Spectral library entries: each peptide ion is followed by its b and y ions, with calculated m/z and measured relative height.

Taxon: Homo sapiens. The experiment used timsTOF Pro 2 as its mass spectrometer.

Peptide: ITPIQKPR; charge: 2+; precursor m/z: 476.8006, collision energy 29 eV
[
215.139 = 11 "b2"
272.172 = 5 "y2"
400.267 = 7 "y3"
528.325 = 23 "y4"
553.334 = 8 "b5"
641.409 = 16 "y5"
738.462 = 100 "y6"
839.510 = 3 "y7"
]

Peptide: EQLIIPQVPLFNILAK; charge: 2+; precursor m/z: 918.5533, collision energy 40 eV
[
258.108 = 20 "b2"
331.234 = 15 "y3"
371.193 = 54 "b3"
484.277 = 100 "b4"
597.361 = 93 "b5"
694.413 = 11 "b6"
705.429 = 26 "y6"
915.566 = 37 "y8"
921.540 = 33 "b8"
1014.635 = 19 "y9"
1142.693 = 21 "y10"
1239.746 = 69 "y11"
1352.830 = 5 "y12"
1465.914 = 9 "y13"
]

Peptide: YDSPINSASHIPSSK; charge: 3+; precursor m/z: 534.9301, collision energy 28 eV
[
234.145 = 31 "y2"
266.160 = 39 "y5++"
279.098 = 100 "b2"
366.130 = 33 "b3"
413.725 = 29 "y8++"
418.230 = 31 "y4"
457.241 = 35 "y9++"
514.262 = 30 "y10++"
531.314 = 26 "y5"
570.804 = 35 "y11++"
619.330 = 26 "y12++"
662.846 = 56 "y13++"
668.373 = 30 "y6"
690.309 = 47 "b6"
720.360 = 24 "y14++"
755.405 = 26 "y7"
826.442 = 17 "y8"
913.474 = 13 "y9"
935.411 = 11 "b9"
1027.517 = 53 "y10"
1072.469 = 28 "b10"
1140.601 = 5 "y11"
1237.654 = 11 "y12"
]

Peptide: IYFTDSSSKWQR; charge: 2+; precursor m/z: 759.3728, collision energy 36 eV
[
277.155 = 42 "b2"
617.352 = 36 "y4"
640.298 = 71 "b5"
704.384 = 71 "y5"
791.416 = 39 "y6"
878.448 = 44 "y7"
993.475 = 90 "y8"
1094.522 = 100 "y9"
1241.591 = 58 "y10"
]

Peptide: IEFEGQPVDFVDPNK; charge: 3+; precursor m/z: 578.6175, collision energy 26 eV
[
261.156 = 100 "y2"
473.235 = 75 "y4"
572.304 = 89 "y5"
810.881 = 91 "y14++"
1261.610 = 18 "b11"
]

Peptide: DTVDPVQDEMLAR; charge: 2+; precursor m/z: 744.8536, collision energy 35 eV
[
217.082 = 37 "b2"
246.156 = 17 "y2"
359.240 = 28 "y3"
431.177 = 34 "b4"
490.281 = 21 "y4"
528.230 = 19 "b5"
619.323 = 22 "y5"
627.298 = 28 "b6"
734.350 = 37 "y6"
755.357 = 22 "b7"
862.409 = 100 "y7"
870.384 = 22 "b8"
961.477 = 26 "y8"
1058.530 = 55 "y9"
1130.467 = 13 "b10"
1173.557 = 28 "y10"
1243.551 = 10 "b11"
1272.625 = 17 "y11"
]

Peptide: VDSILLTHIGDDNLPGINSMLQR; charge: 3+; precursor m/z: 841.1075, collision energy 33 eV
[
302.135 = 11 "b3"
303.178 = 12 "y2"
415.219 = 7 "b4"
416.262 = 8 "y3"
508.271 = 100 "y9++"
528.303 = 17 "b5"
547.302 = 9 "y4"
564.813 = 21 "y10++"
634.334 = 29 "y5"
640.330 = 22 "b12++"
641.387 = 7 "b6"
679.348 = 7 "y12++"
697.352 = 39 "b13++"
742.435 = 6 "b7"
748.377 = 19 "y6"
753.894 = 92 "b14++"
765.372 = 7 "y14++"
802.420 = 12 "b15++"
830.931 = 13 "b16++"
861.461 = 17 "y7"
879.493 = 7 "b8"
887.473 = 17 "b17++"
918.483 = 24 "y8"
940.968 = 26 "y17++"
944.494 = 2 "b18++"
988.010 = 8 "b19++"
992.578 = 7 "b9"
997.510 = 14 "y18++"
1015.535 = 88 "y9"
1049.599 = 4 "b10"
1054.052 = 11 "y19++"
1110.073 = 11 "b21++"
1110.594 = 10 "y20++"
1128.619 = 8 "y10"
1154.110 = 6 "y21++"
1164.626 = 11 "b11"
1174.102 = 4 "b22++"
1211.623 = 2 "y22++"
1279.653 = 4 "b12"
1393.696 = 8 "b13"
1506.780 = 6 "b14"
1660.854 = 4 "b16"
]

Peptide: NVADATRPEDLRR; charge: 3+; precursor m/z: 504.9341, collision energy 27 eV
[
285.156 = 2 "b3"
400.183 = 10 "b4"
444.304 = 10 "y3"
521.791 = 28 "y8++"
557.310 = 16 "y9++"
559.331 = 2 "y4"
614.823 = 16 "y10++"
650.342 = 100 "y11++"
699.876 = 19 "y12++"
728.369 = 4 "b7"
785.426 = 4 "y6"
1069.491 = 11 "b10"
]

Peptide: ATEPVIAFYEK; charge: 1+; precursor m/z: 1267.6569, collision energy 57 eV
[
399.187 = 47 "b4"
439.219 = 47 "y3"
586.287 = 100 "y4"
611.340 = 19 "b6"
657.324 = 46 "y5"
682.377 = 54 "b7"
770.408 = 21 "y6"
829.445 = 54 "b8"
966.529 = 34 "y8"
992.509 = 50 "b9"
1121.551 = 36 "b10"
1196.620 = 24 "y10"
]

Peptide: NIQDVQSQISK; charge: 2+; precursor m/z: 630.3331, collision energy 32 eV
[
228.134 = 26 "b2"
347.229 = 4 "y3"
356.193 = 10 "b3"
471.220 = 40 "b4"
475.287 = 26 "y4"
562.320 = 39 "y5"
570.288 = 19 "b5"
690.378 = 25 "y6"
698.347 = 19 "b6"
785.379 = 20 "b7"
789.446 = 36 "y7"
904.473 = 54 "y8"
913.437 = 4 "b8"
1026.521 = 21 "b9"
1032.532 = 100 "y9"
1145.616 = 21 "y10"
]

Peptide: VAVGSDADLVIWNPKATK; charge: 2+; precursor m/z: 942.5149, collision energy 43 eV
[
270.181 = 39 "b3"
319.198 = 87 "y3"
327.203 = 84 "b4"
529.262 = 47 "b6"
544.345 = 100 "y5"
658.388 = 8 "y6"
715.326 = 8 "b8"
828.410 = 8 "b9"
844.468 = 41 "y7"
927.478 = 32 "b10"
957.552 = 39 "y8"
1040.562 = 40 "b11"
1056.620 = 21 "y9"
1169.704 = 24 "y10"
1226.642 = 28 "b12"
1284.731 = 16 "y11"
1355.768 = 27 "y12"
1437.737 = 19 "b14"
]

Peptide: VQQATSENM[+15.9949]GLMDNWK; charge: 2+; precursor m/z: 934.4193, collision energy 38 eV
[
228.134 = 35 "b2"
333.192 = 29 "y2"
356.193 = 77 "b3"
427.230 = 61 "b4"
447.235 = 48 "y3"
528.278 = 90 "b5"
562.262 = 43 "y4"
615.310 = 32 "b6"
693.302 = 100 "y5"
744.352 = 26 "b7"
858.395 = 51 "b8"
863.408 = 46 "y7"
1005.431 = 65 "b9"
1010.443 = 51 "y8"
1062.452 = 14 "b10"
1124.486 = 10 "y9"
1175.536 = 15 "b11"
1253.529 = 34 "y10"
1306.577 = 28 "b12"
1340.561 = 26 "y11"
1441.609 = 54 "y12"
1640.704 = 79 "y14"
]

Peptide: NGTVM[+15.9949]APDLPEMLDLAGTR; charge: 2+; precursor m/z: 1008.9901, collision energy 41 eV
[
273.119 = 100 "b3"
590.260 = 88 "b6"
632.336 = 15 "y6"
745.420 = 55 "y7"
802.340 = 85 "b8"
915.424 = 60 "b9"
1005.503 = 67 "y9"
1102.556 = 98 "y10"
1141.519 = 70 "b11"
1427.720 = 16 "y13"
1613.755 = 37 "b15"
1645.792 = 61 "y15"
]